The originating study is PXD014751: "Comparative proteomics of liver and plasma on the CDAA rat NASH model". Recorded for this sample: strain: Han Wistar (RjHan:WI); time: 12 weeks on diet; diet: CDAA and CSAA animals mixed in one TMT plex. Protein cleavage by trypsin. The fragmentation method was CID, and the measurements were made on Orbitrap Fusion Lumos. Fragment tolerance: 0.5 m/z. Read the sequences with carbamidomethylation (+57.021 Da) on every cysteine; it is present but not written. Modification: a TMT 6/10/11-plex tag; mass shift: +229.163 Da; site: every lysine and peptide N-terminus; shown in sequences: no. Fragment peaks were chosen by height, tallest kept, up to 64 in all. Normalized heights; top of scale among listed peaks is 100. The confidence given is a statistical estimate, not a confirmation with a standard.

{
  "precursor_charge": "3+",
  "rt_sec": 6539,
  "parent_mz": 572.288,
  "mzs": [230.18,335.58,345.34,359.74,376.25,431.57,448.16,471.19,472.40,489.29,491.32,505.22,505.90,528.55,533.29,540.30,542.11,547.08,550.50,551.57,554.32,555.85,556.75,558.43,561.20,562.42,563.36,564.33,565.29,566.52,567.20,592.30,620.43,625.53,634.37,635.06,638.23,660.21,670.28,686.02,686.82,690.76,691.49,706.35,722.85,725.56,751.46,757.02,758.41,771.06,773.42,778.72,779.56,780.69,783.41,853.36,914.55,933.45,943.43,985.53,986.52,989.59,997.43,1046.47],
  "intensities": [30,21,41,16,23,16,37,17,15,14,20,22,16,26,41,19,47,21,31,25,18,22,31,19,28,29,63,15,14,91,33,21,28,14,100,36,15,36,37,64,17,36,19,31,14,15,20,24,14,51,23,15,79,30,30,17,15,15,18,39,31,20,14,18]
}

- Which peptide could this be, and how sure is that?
  RGFQGSFEELCR
Match confidence: very high, 99%

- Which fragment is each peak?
  359.74 [b4^2] | 448.16 [y3] | 471.19 [y7^2] | 505.22 [b7^2] | 562.42 [a3] | 563.36 [y9^2] | 566.52 [prec-H2O^3] | 625.53 [b9-H2O^2] | 634.37 [b9^2] | 690.76 [b10^2] | 706.35 [y5] | 758.41 [b5-NH3] | 771.06 [b11^2] | 853.36 [y6] | 997.43 [y8]